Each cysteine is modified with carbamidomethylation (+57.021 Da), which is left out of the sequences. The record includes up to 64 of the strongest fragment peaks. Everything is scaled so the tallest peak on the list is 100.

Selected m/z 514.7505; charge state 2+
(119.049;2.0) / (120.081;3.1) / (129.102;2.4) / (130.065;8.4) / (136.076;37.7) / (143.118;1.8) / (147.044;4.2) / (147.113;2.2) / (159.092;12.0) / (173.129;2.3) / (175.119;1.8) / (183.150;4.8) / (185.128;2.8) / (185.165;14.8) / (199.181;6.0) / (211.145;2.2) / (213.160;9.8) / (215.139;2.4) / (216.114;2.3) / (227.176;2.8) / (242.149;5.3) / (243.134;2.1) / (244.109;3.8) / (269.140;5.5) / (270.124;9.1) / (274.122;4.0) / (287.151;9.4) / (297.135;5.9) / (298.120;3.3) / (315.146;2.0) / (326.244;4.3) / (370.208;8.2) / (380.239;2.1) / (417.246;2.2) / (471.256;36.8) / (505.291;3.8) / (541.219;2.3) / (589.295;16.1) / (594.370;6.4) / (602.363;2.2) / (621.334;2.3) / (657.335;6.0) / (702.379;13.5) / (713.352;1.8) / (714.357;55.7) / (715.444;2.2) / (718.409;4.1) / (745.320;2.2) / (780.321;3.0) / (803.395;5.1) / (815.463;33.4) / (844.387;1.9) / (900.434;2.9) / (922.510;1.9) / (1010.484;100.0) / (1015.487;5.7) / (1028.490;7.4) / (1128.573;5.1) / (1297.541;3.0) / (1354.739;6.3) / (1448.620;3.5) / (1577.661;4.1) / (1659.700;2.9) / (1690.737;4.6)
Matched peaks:
m/z 185.128: y1 +R(+10.01)
m/z 242.149: y2 +G
m/z 370.208: y3 +Q
m/z 471.256: y4 +T
m/z 657.335: y5 +W
m/z 714.357: y6 +G
m/z 900.434: y7 +W
m/z 315.146: b2 +QW
m/z 297.135: b2-H2O
m/z 298.120: b2-NH3
m/z 541.219: b4-NH3
m/z 287.151: a2
m/z 1028.490: parent
m/z 159.092: imm(W)
Proposed sequence: QWGWTQGR(+10.01) [almost certain]
Modifications: a heavy SILAC label on R8
Formula: C40[13C]6H63N11[15N]4O12
Explained intensity: 30%
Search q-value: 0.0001
Measured neutral mass: 1027.486 Da

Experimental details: Species sampled: Homo sapiens. Conditions of this sample: strain: Jurkat T cells with heavy-labelled Raji B cells; material: PD-1-OST affinity-purified complexes from cell lysate; extract: Strep-Tactin affinity purification. The protein sample was treated with trypsin for digestion. The mass spectrometer used for acquisition was Orbitrap Fusion Lumos. Note that fragments of known charge are reported as if singly charged.